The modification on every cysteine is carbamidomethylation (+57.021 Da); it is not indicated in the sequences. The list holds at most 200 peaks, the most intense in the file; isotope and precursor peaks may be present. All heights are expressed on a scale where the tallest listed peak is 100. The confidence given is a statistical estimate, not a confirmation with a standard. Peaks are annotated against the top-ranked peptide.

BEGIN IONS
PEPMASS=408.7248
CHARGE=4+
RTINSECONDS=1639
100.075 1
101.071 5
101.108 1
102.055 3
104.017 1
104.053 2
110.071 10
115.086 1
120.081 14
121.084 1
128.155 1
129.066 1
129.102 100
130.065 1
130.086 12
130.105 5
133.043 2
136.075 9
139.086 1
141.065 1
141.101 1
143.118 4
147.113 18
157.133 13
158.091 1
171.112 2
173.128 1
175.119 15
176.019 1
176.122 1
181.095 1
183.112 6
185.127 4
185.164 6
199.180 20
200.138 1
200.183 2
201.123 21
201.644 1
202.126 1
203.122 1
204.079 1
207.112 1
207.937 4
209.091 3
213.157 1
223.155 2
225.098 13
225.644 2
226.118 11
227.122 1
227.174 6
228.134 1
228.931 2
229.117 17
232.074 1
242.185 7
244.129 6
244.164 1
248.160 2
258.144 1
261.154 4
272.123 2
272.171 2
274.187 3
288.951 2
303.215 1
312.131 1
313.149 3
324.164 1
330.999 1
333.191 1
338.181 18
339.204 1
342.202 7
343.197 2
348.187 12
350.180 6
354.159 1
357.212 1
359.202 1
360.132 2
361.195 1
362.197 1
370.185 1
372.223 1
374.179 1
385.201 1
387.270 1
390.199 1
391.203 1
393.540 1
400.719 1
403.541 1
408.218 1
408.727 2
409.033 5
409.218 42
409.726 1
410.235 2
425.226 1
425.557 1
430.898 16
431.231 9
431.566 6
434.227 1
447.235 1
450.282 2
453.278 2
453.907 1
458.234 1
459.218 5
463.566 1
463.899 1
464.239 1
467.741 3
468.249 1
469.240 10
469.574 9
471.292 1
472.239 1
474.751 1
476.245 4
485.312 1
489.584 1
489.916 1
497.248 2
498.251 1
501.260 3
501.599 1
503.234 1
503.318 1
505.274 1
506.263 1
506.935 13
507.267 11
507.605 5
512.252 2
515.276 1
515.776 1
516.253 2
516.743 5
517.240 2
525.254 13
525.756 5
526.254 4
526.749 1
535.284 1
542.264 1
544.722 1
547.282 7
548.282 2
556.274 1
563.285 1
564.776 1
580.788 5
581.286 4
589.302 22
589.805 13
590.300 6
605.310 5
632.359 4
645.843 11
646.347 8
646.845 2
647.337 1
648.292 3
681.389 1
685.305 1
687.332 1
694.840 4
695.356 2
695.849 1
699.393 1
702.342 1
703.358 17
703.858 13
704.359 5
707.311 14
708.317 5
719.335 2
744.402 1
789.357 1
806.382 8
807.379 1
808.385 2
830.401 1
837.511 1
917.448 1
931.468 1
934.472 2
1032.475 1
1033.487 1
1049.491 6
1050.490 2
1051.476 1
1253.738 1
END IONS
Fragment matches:
147.113 → y1
261.154 → y2
348.187 → y3
476.245 → y4
547.282 → y5
707.311 → y6
354.159 → y6++
806.382 → y7
934.472 → y8
467.741 → y8++
1049.491 → y9
525.254 → y9++
589.302 → y10++
645.843 → y11++
430.898 → y11+++
703.358 → y12++
469.240 → y12+++
506.935 → y13+++
227.174 → b2
342.202 → b3
129.102 → y1-H2O
130.086 → y1-NH3
244.129 → y2-NH3
458.234 → y4-H2O
459.218 → y4-NH3
789.357 → y7-NH3
917.448 → y8-NH3
1032.475 → y9-NH3
516.253 → y9-H2O++
516.743 → y9-NH3++
580.788 → y10-NH3++
694.840 → y12-NH3++
199.180 → a2
408.727 → parent++++
201.123 → int ID-CO
204.079 → int CA-CO
229.117 → int ID
232.074 → int CA
242.185 → int LK
343.197 → int DKV
357.212 → int DLK
360.132 → int CAQ
372.223 → int KDK
471.292 → int KDKV
472.239 → int DLKD
101.071 → imm Q
101.108 → imm K
133.043 → imm C(cam)
130.105 → y1-H2O isotope
200.183 → a2 isotope
202.126 → int ID-CO isotope
431.231 → y11+++ isotope
431.566 → y11+++ 2nd isotope
469.574 → y12+++ isotope
507.267 → y13+++ isotope
507.605 → y13+++ 2nd isotope
517.240 → y9-NH3++ isotope
525.756 → y9++ isotope
526.254 → y9++ 2nd isotope
548.282 → y5 isotope
581.286 → y10-NH3++ isotope
589.805 → y10++ isotope
646.347 → y11++ isotope
646.845 → y11++ 2nd isotope
703.858 → y12++ isotope
704.359 → y12++ 2nd isotope
708.317 → y6 isotope
807.379 → y7 isotope
1033.487 → y9-NH3 isotope
1050.490 → y9 isotope
Sequence: IIDLKDKVCAQSNK
Confidence: 0.99
Modifications: only the fixed ones
Mass error: -0.7 ppm
Intensity explained: 62%
From protein: T-complex protein 1 subunit zeta-2 (CCT6B, Q92526)
Taxon: Homo sapiens
Measured neutral mass: 1630.870 Da
Order not fixed by the main ion series: none

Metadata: The sample material stems from Homo sapiens. The sample: material: ejaculated spermatozoa. The protease here was trypsin. Fragmentation type: HCD.